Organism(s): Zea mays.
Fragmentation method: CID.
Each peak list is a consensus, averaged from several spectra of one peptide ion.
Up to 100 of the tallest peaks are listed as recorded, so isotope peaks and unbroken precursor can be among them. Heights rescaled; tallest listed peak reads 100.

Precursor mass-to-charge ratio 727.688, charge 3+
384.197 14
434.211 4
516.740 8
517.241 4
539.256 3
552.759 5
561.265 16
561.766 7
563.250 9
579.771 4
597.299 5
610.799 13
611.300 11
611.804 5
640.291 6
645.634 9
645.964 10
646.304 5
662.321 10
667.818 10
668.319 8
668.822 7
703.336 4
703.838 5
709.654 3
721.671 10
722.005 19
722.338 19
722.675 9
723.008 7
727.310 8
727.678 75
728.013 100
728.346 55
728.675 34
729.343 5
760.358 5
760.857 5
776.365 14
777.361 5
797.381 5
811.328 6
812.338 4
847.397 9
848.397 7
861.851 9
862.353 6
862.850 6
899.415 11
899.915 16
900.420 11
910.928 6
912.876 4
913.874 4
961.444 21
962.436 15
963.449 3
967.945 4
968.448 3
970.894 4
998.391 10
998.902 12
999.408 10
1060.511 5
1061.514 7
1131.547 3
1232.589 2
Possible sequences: {"FVHPETHTTAVNANVEVC(+57.02)R": "99%"}
Modifications: carbamidomethylation on C18 | Elemental formula: C93H145N29O30S | Explained intensity: 83% | Backbone bonds with an ion: 11 of 18 | Residues the ladder does not order: F1-V2, P4-T8, V17-R19
Explained peaks: 434.211 is y3 | 563.250 is y4 | 662.321 is y5 | 776.365 is y6 | 847.397 is y7 | 961.444 is y8 | 1060.511 is y9 | 1131.547 is y10 | 1232.589 is y11 | 899.415 is y16++ | 967.945 is y17++ | 645.634 is y17+++ | 384.197 is b3 | 561.265 is b10++ | 610.799 is b11++ | 667.818 is b12++ | 703.336 is b13++ | 760.358 is b14++ | 516.740 is b9-H2O++ | 721.671 is precursor-H2O+++ | 722.005 is precursor-NH3+++ | 727.678 is precursor+++ | 517.241 is b9-H2O++ M+1 | 561.766 is b10++ M+1 | 611.300 is b11++ M+1 | 611.804 is b11++ M+2 | 645.964 is y17+++ M+1 | 646.304 is y17+++ M+2 | 668.319 is b12++ M+1 | 668.822 is b12++ M+2 | 703.838 is b13++ M+1 | 722.338 is precursor-NH3+++ M+1 | 722.675 is precursor-NH3+++ M+2 | 723.008 is precursor-NH3+++ M+3 | 728.013 is precursor+++ M+1 | 728.346 is precursor+++ M+2 | 728.675 is precursor+++ M+3 | 760.857 is b14++ M+1 | 777.361 is y6 M+1 | 848.397 is y7 M+1 | 899.915 is y16++ M+1 | 900.420 is y16++ M+2 | 962.436 is y8 M+1 | 963.449 is y8 M+2 | 968.448 is y17++ M+1